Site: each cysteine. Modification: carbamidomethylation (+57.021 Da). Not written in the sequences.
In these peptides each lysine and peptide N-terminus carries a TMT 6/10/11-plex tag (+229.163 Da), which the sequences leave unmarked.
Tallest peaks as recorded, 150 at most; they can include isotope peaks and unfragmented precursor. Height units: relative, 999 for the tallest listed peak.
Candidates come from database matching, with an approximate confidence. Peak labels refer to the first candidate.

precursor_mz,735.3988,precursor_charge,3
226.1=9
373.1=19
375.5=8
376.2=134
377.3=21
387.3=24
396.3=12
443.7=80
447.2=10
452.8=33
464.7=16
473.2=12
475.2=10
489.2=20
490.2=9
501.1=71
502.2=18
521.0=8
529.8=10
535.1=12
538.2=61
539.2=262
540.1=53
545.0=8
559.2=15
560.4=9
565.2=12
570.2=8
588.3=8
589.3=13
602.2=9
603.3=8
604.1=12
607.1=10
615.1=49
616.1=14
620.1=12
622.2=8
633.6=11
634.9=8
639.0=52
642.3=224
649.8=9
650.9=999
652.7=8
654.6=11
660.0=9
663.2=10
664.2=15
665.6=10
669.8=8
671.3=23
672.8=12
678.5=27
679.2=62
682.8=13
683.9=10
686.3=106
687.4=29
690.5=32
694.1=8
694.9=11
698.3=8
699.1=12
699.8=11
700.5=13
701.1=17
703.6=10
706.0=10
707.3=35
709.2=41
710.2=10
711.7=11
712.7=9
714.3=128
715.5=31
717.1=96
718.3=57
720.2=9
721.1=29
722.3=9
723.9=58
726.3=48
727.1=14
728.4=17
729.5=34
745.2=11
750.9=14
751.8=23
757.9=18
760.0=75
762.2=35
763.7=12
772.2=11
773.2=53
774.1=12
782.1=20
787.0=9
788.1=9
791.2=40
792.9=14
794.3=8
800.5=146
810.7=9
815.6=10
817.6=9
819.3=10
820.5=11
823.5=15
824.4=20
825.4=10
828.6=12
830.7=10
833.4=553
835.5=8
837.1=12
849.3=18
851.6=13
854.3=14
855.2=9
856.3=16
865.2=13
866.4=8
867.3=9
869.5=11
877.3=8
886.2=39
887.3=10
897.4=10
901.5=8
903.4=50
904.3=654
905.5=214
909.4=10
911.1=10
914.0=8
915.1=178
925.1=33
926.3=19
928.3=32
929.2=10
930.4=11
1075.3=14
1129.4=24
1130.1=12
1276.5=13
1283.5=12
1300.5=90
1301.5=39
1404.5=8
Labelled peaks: y1 = 376.2, y1 isotope = 377.3, b7++ = 501.1, y6++ = 538.2, y2 = 539.2, y2 isotope = 540.1, b9++ = 639.0, y8++ = 650.9, y3 = 686.3, y3 isotope = 687.4, b4 = 690.5, y9++ = 707.3, p-H2O+++ = 729.5, b11++ = 760.0, b5-H2O = 773.2, b5-H2O isotope = 774.1, b5 = 791.2, y4 = 800.5, b12-H2O++ = 824.4, b12++ = 833.4, b6 = 904.3, b6 isotope = 905.5, b13++ = 915.1, y5 = 928.3, y5 isotope = 929.2, b8 = 1129.4, y8 = 1300.5, y8 isotope = 1301.5
Peptide: SIEMTIPQFQNFYK (high, 99%)
Formula: C97[13C]8H160N20[15N]2O27S; Calculated mass: 2203.1753 Da; Intensity explained: 63%; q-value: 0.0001; From protein: COMM domain-containing protein 6 (Commd6, Q3V4B5); Residues: 62-75; Protein's organism: Mus musculus; Observed mass: 2203.175 Da; Residues whose order the peaks leave open: S1-M4

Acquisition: Sample species: Mus musculus. For digestion, trypsin was used. These are CID spectra. The fragment scans are low resolution (about ±0.5 m/z).